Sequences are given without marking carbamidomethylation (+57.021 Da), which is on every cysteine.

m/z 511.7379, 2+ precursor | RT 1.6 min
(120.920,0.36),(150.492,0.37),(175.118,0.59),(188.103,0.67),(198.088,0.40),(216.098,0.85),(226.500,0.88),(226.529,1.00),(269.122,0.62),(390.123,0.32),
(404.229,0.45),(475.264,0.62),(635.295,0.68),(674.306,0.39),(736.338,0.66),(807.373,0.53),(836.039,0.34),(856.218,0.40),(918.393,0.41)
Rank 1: NTATCATQR
P(correct): 99%
Runners-up: none
Chemical formula: C38H67N15O16S
Annotation:
175.118,y1
188.103,a2
198.088,b2-H2O
216.098,b2
269.122,b3-H2O
404.229,y3
475.264,y4
635.295,y5
736.338,y6
807.373,y7

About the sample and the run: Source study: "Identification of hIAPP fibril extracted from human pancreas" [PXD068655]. Material from Homo sapiens was analysed. Experimental condition: material: pancreas, extracted amyloid fibrils; extract: HFIP-treated fibrils, SDS-PAGE gel band at hIAPP size, in-gel tryptic digest. Proteins were cut into peptides with trypsin. Acquisition details: instrument Q Exactive, fragmentation HCD.